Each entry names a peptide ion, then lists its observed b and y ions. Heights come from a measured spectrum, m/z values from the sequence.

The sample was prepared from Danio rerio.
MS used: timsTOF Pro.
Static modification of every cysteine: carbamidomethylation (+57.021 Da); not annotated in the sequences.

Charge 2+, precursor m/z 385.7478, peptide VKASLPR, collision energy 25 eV
<peaks>
272.172(8) "y2"
299.208(9) "b3"
385.256(16) "y3"
386.240(6) "b4"
472.288(16) "y4"
543.325(100) "y5"
671.420(25) "y6"
</peaks>

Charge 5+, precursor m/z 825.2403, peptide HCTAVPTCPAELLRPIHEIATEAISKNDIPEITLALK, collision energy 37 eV
<peaks>
285.129(9) "b5^2+"
298.097(20) "b2"
331.234(11) "y3"
333.655(16) "b6^2+"
384.179(15) "b7^2+"
399.145(15) "b3"
442.776(56) "y8^2+"
444.318(22) "y4"
464.194(12) "b8^2+"
470.182(3) "b4"
499.318(34) "y9^2+"
545.366(14) "y5"
548.239(8) "b10^2+"
569.250(100) "b5"
612.760(4) "b11^2+"
613.853(14) "y11^2+"
658.450(7) "y6"
666.303(6) "b6"
677.901(16) "y12^2+"
721.417(7) "y13^2+"
725.844(11) "b13^2+"
767.350(27) "b7"
777.959(14) "y14^2+"
787.492(22) "y7"
803.895(15) "b14^2+"
813.477(25) "y15^2+"
852.421(3) "b15^2+"
877.999(28) "y16^2+"
884.545(85) "y8"
908.964(8) "b16^2+"
927.381(29) "b8"
928.522(14) "y17^2+"
964.041(18) "y18^2+"
977.493(13) "b17^2+"
997.629(7) "y9"
1020.583(17) "y19^2+"
1042.014(3) "b18^2+"
1085.104(6) "y20^2+"
1112.656(6) "y10"
1134.075(4) "b20^2+"
1153.634(16) "y21^2+"
1224.514(6) "b11"
1226.699(4) "y11"
1284.639(8) "b23^2+"
1341.181(6) "b24^2+"
1354.794(3) "y12"
1441.826(3) "y13"
</peaks>

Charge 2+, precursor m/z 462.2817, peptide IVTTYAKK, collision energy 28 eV
<peaks>
213.160(9) "b2"
275.208(24) "y2"
314.207(2) "b3"
346.245(34) "y3"
509.308(42) "y4"
610.356(29) "y5"
649.356(5) "b6"
711.404(100) "y6"
777.451(13) "b7"
810.472(24) "y7"
</peaks>

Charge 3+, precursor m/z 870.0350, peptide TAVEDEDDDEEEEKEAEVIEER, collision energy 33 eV
<peaks>
272.160(51) "b3"
401.203(100) "b4"
546.288(74) "y4"
645.273(72) "b6"
645.357(23) "y5"
1046.938(56) "y17^2+"
1104.451(18) "y18^2+"
1168.972(37) "y19^2+"
</peaks>

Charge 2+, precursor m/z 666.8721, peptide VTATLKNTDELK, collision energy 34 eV
<peaks>
201.123(29) "b2"
260.197(66) "y2"
373.208(100) "b4"
389.239(68) "y3"
486.292(34) "b5"
504.266(35) "y4"
605.314(54) "y5"
719.357(49) "y6"
847.452(39) "y7"
960.536(15) "y8"
1061.584(11) "y9"
1073.547(25) "b10"
1132.621(14) "y10"
1186.631(27) "b11"
</peaks>

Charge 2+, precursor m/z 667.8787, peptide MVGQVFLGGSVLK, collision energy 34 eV
<peaks>
231.116(41) "b2"
288.138(100) "b3"
416.196(40) "b4"
446.297(19) "y4"
503.319(9) "y5"
515.265(50) "b5"
560.340(37) "y6"
673.424(33) "y7"
775.417(19) "b7"
820.493(9) "y8"
889.460(9) "b9"
919.561(40) "y9"
976.492(36) "b10"
1047.620(31) "y10"
1104.641(16) "y11"
</peaks>

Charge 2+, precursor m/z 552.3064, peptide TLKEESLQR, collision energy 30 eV
<peaks>
303.178(22) "y2"
343.234(34) "b3"
416.262(39) "y3"
472.277(10) "b4"
503.294(98) "y4"
601.319(22) "b5"
632.336(100) "y5"
688.351(7) "b6"
761.379(82) "y6"
801.435(12) "b7"
889.474(29) "y7"
929.494(20) "b8"
</peaks>

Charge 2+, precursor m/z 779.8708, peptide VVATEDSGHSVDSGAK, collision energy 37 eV
<peaks>
218.150(93) "y2"
270.181(80) "b3"
362.203(90) "y4"
477.230(51) "y5"
500.271(75) "b5"
576.299(42) "y6"
615.298(71) "b6"
663.331(100) "y7"
702.330(53) "b7"
759.352(90) "b8"
800.390(24) "y8"
857.411(51) "y9"
896.411(51) "b9"
944.443(17) "y10"
983.443(22) "b10"
1059.470(15) "y11"
1188.513(97) "y12"
1284.570(80) "b13"
1289.560(34) "y13"
1360.598(61) "y14"
</peaks>

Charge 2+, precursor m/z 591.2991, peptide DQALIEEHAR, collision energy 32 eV
<peaks>
244.093(47) "b2"
315.130(49) "b3"
383.215(67) "y3"
428.214(25) "b4"
512.258(25) "y4"
541.298(43) "b5"
641.300(89) "y5"
754.384(100) "y6"
867.468(62) "y7"
938.505(43) "y8"
</peaks>

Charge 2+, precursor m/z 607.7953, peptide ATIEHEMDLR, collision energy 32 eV
<peaks>
288.203(98) "y2"
403.230(34) "y3"
415.219(77) "b4"
534.270(81) "y4"
552.278(76) "b5"
663.313(94) "y5"
681.320(24) "b6"
800.372(86) "y6"
812.361(33) "b7"
927.388(70) "b8"
929.415(100) "y7"
1042.499(13) "y8"
</peaks>

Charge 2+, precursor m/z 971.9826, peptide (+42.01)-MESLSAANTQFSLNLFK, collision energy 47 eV
<peaks>
294.181(25) "y2"
303.101(59) "b2"
390.133(100) "b3"
407.265(25) "y3"
503.217(37) "b4"
521.308(23) "y4"
590.249(31) "b5"
634.392(40) "y5"
661.286(14) "b6"
721.424(19) "y6"
732.323(13) "b7"
868.493(27) "y7"
947.414(26) "b9"
996.551(26) "y8"
1097.599(42) "y9"
1211.642(6) "y10"
1282.679(21) "y11"
1440.748(7) "y13"
</peaks>